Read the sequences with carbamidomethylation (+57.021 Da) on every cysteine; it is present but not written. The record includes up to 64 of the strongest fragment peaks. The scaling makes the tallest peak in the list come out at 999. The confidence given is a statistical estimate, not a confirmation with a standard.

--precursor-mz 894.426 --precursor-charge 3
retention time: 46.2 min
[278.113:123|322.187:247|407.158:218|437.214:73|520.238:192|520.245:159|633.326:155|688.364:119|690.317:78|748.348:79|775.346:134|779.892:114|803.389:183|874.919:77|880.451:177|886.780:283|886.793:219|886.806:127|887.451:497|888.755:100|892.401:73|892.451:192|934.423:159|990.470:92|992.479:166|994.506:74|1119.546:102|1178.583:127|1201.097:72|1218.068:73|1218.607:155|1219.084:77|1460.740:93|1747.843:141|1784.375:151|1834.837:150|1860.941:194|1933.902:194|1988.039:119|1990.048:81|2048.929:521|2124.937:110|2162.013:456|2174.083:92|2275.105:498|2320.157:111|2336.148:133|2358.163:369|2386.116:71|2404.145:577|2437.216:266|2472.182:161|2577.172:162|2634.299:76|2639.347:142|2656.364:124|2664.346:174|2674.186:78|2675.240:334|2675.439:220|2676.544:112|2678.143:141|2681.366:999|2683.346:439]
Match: NYELIDVREPM[+15.9949]ELEMDGNIEGAK
Confidence in the match: 90%
Modifications: oxidation on M11
Share of listed intensity explained: 33%
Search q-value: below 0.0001
Ion assignments: y(21)+ (2404.15); y(18)+ (2048.93); y(20)+ (2275.11); y(19)+ (2162.01); b(3)+ (407.16); y(17)+ (1933.90); b(4)+ (520.24); y(8)+ (803.39); y(9)+ (934.42); b(5)+ (633.33); y(16)+ (1834.84); b(14)+ (1747.84); y(14)++ (775.35); b(2)+ (278.11); y(7)+ (688.36); precursor-NH3+++ (888.76); b(6)+ (748.35); y(21)-H2O+ (2386.12)

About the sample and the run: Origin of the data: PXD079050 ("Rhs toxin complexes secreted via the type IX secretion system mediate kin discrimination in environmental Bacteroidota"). Organism of origin: Chryseobacterium nematophagum. Recorded for this sample: material: culture supernatant (secreted proteins); time: overnight culture; extract: TCA precipitation. For digestion, trypsin was used. Data acquired on timsTOF HT.